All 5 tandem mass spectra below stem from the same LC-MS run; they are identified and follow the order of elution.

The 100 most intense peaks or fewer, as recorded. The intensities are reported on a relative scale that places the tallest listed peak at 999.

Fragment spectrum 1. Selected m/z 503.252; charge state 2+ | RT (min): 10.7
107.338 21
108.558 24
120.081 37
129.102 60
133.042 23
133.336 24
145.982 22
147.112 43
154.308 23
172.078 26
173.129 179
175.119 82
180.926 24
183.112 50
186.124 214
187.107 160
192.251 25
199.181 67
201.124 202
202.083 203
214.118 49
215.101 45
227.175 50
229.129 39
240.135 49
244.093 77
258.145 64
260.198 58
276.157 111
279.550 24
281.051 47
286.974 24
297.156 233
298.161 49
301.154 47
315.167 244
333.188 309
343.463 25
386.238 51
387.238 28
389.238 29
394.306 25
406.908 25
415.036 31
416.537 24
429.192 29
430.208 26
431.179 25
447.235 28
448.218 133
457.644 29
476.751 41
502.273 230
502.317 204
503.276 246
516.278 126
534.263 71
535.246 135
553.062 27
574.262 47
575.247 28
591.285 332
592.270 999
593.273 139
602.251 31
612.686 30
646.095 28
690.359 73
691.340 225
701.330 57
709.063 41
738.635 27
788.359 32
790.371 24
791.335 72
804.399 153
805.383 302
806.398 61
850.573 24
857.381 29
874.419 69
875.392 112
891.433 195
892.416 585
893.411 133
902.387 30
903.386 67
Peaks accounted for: y1 +R at 175.12 | y3 +SA at 333.19 | y4 +N[Deamidated] at 448.22 | y5 +S at 535.25 | y6 +G at 592.27 | y7 +V at 691.34 | y8 +N at 805.38 | y9 +S at 892.42 | b2 +IS at 201.12 | b3 +N at 315.17 | y2-NH3 at 229.13 | y4-H2O at 430.21 | y6-H2O at 574.26 | y6-NH3 at 575.25 | y8-NH3 at 788.36 | y9-NH3 at 875.39 | b2-H2O at 183.11 | b3-H2O at 297.16 | a2 at 173.13 | int. NV-CO at 186.12 | int. SN at 202.08 | int. NV at 214.12 | b3-H2O 13C at 298.16 | y6 13C at 593.27
Sequence: ISNVGSN[Deamidated]SAR [99%]

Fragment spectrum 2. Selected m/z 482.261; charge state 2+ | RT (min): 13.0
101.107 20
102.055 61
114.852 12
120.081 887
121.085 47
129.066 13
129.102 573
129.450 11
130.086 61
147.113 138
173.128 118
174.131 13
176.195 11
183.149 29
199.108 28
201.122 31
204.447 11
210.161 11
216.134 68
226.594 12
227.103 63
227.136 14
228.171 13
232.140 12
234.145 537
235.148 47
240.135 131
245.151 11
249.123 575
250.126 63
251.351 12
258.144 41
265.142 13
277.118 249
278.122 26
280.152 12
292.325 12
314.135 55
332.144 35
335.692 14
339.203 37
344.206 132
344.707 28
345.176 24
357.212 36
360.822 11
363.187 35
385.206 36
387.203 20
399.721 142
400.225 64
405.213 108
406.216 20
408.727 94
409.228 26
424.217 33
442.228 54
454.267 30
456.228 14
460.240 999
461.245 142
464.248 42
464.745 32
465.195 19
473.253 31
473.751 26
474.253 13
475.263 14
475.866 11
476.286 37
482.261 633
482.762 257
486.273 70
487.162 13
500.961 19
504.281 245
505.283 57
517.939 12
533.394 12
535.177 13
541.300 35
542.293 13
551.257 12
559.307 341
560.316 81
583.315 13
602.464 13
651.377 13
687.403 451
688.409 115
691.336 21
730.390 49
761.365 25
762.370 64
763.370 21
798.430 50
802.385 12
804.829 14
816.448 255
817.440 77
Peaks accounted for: y1 +K at 147.11 | y2 +S at 234.15 | y3 +E at 363.19 | y4 +P at 460.24 | y5 +V at 559.31 | y6 +K at 687.40 | y6 2+ at 344.21 | y7 +E at 816.45 | y7 2+ at 408.73 | b2 +FE at 277.12 | b3 +K at 405.21 | b4 +V at 504.28 | y1-H2O at 129.10 | y1-NH3 at 130.09 | y2-H2O at 216.13 | y3-H2O at 345.18 | y4-H2O at 442.23 | y5-H2O at 541.30 | y6-NH3 2+ at 335.69 | y7-H2O at 798.43 | y7-H2O 2+ at 399.72 | b3-H2O at 387.20 | b4-H2O at 486.27 | a2 at 249.12 | a4 at 476.29 | precursor-H2O 2+ at 473.25 | precursor 2+ at 482.26 | int. PE-CO at 199.11 | int. PE at 227.10 | int. KV at 228.17 | int. EK-H2O at 240.14 | int. EK at 258.14 | int. PES at 314.14 | int. EKV-H2O at 339.20 | int. EKV at 357.21 | int. EKVP at 454.27 | imm K at 101.11 | imm E at 102.06 | imm F at 120.08 | imm F 13C at 121.09 | y2 13C at 235.15 | a2 13C at 250.13 | b2 13C at 278.12 | y6 2+ 13C at 344.71 | y7-H2O 2+ 13C at 400.23 | b3 13C at 406.22 | y7 2+ 13C at 409.23 | y4 13C at 461.25 | precursor-H2O 2+ 13C at 473.75 | precursor-H2O 2+ 13C2 at 474.25 | precursor 2+ 13C at 482.76 | b4 13C at 505.28 | y5 13C at 560.32 | y6 13C at 688.41
Sequence: FEKVPESK [99%]

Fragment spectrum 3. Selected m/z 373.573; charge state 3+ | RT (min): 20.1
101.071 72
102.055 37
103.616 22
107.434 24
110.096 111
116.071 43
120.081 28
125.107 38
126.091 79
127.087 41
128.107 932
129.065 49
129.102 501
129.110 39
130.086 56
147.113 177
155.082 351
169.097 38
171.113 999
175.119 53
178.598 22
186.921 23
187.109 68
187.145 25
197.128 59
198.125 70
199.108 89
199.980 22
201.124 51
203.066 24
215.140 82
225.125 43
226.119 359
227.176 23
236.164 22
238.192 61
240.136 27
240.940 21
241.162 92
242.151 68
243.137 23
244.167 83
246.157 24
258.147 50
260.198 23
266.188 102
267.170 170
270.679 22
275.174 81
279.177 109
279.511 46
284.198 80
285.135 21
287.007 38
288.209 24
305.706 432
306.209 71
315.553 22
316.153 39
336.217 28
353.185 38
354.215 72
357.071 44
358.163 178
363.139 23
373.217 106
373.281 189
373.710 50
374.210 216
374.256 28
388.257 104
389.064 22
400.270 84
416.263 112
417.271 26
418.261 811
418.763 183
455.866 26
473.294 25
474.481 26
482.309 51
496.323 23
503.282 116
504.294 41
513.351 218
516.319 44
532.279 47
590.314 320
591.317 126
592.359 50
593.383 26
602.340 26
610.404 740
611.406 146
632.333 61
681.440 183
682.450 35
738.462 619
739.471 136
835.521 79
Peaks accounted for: y1 +K at 147.11 | y2 +P at 244.17 | y3 +R at 400.27 | y4 +L at 513.35 | y5 +P at 610.40 | y5 2+ at 305.71 | y6 +A at 681.44 | y7 +G at 738.46 | y8 +P at 835.52 | y8 2+ at 418.26 | y8 3+ at 279.18 | y9 2+ +K at 482.31 | b2 +[Acetyl]-LK at 284.20 | y1-H2O at 129.10 | y1-NH3 at 130.09 | y4-NH3 at 496.32 | y5-NH3 at 593.38 | b2-H2O at 266.19 | b2-NH3 at 267.17 | a1 at 128.11 | int. GA-CO at 101.07 | int. PG-CO at 127.09 | int. GA at 129.07 | int. PG at 155.08 | int. AP at 169.10 | int. PGA at 226.12 | int. KPGA at 354.22 | int. PGAPLR at 592.36 | a1 13C at 129.11 | y8 3+ 13C at 279.51 | y5 2+ 13C at 306.21 | y8 2+ 13C at 418.76 | y5 13C at 611.41 | y7 13C at 739.47
Sequence: [Acetyl]-LKPGAPLRPK [99%]

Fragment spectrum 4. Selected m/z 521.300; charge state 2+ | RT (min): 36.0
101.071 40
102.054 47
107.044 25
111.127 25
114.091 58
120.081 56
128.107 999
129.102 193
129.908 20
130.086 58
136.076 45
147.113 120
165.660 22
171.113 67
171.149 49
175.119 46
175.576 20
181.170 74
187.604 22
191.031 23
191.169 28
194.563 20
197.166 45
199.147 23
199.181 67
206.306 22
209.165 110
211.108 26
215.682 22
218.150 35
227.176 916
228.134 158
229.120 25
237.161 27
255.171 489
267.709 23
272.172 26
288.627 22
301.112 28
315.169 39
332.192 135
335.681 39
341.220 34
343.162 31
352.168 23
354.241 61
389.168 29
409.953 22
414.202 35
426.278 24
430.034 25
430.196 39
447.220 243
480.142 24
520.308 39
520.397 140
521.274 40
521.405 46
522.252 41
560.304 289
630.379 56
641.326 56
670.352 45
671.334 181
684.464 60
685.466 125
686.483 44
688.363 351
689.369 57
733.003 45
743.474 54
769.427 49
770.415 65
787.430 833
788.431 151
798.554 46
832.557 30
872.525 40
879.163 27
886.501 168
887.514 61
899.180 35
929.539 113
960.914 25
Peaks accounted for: y1 +K at 147.11 | y2 +A at 218.15 | y3 +N at 332.19 | y4 +D at 447.22 | y5 +I at 560.30 | y6 +Q at 688.36 | y7 +V at 787.43 | y8 +V at 886.50 | b2 +[Acetyl]-LV at 255.17 | b3 +V at 354.24 | y1-H2O at 129.10 | y1-NH3 at 130.09 | y3-NH3 at 315.17 | y4-NH3 at 430.20 | y6-H2O at 670.35 | y6-NH3 at 671.33 | y6-H2O 2+ at 335.68 | y7-H2O at 769.43 | b2-H2O at 237.16 | a1 at 128.11 | a2 at 227.18 | int. VQ at 228.13 | int. ID at 229.12 | int. DNA at 301.11 | int. VQI at 341.22 | int. IDN at 343.16 | imm Q at 101.07 | y6 13C at 689.37 | y7 13C at 788.43
Sequence: [Acetyl]-LVVQIDNAK [99%]

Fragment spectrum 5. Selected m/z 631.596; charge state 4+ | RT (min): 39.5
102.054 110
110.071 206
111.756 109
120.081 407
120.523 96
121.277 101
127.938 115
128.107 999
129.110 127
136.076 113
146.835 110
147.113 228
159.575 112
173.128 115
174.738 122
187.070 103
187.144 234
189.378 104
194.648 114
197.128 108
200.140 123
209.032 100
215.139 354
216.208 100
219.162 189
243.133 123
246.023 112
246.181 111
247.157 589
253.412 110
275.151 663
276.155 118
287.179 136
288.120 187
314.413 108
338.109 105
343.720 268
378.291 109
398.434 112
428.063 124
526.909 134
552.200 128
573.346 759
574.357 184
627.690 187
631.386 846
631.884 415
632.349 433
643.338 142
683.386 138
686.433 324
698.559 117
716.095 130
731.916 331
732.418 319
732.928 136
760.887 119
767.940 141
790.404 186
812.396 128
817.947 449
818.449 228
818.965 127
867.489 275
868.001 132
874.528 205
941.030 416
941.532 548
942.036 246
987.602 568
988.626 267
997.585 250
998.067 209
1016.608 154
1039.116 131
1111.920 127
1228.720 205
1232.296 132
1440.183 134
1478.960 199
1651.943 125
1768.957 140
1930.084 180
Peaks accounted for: y1 +K at 147.11 | y5 at 573.35 | y5 2+ at 287.18 | y6 +I at 686.43 | y6 2+ at 343.72 | y12 at 1228.72 | y13 2+ +H at 683.39 | y14 2+ +P at 731.92 | y16 2+ +TA at 817.95 | y17 2+ +V at 867.49 | y18 2+ +F at 941.03 | y18 3+ at 627.69 | y19 2+ +I at 997.59 | b2 +[Acetyl]-IS at 243.13 | b6 at 643.34 | b7 +F at 790.40 | a1 at 128.11 | a2 at 215.14 | int. GE at 187.07 | int. GET at 288.12 | imm E at 102.05 | imm H at 110.07 | imm F at 120.08 | a1 13C at 129.11 | y14 2+ 13C at 732.42 | y16 2+ 13C at 818.45 | y18 2+ 13C at 941.53 | y18 2+ 13C2 at 942.04
Sequence: [Acetyl]-ISGETIFVTAPHEATAGIIGVNRK [90%]

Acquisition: Derived from Homo sapiens. The protease here was trypsin. Note that fragmentation was by HCD.